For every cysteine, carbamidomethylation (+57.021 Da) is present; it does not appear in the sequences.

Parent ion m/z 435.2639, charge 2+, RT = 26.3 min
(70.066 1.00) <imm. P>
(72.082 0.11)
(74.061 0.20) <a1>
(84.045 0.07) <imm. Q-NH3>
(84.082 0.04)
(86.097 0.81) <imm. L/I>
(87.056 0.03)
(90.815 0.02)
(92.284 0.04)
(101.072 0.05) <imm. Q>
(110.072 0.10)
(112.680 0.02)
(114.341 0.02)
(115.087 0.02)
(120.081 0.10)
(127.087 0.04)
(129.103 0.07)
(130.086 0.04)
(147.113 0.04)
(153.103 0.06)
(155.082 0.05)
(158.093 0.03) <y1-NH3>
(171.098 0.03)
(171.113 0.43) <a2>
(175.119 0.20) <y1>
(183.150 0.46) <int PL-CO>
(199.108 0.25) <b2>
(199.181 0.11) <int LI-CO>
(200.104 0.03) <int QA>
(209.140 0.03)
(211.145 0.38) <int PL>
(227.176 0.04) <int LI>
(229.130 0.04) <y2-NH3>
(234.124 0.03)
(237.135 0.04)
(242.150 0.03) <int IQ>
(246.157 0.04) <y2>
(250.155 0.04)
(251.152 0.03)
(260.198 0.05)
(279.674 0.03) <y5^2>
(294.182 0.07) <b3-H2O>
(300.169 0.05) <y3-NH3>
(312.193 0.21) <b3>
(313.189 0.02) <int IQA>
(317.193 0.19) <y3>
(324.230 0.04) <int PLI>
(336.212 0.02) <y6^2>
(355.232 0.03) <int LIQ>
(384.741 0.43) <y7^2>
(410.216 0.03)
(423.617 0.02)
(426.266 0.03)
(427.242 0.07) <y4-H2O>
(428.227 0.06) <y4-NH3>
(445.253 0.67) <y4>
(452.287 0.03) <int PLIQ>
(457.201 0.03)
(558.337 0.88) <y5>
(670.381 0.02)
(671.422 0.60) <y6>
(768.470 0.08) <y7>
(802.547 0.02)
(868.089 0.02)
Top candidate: TPLIQAAR, 0.99
Modifications: none
Formula: C38H68N12O11
Intensity explained: 86%
Bond coverage: 7 of 7
Species: Gibberella zeae
Measured neutral mass: 868.513 Da
Order taken from the database: none

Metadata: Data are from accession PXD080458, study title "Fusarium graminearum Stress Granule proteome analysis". Sample species: Fusarium graminearum. The sample: extract: stress granule-enriched fraction. Digested with trypsin. Data acquired on Q Exactive.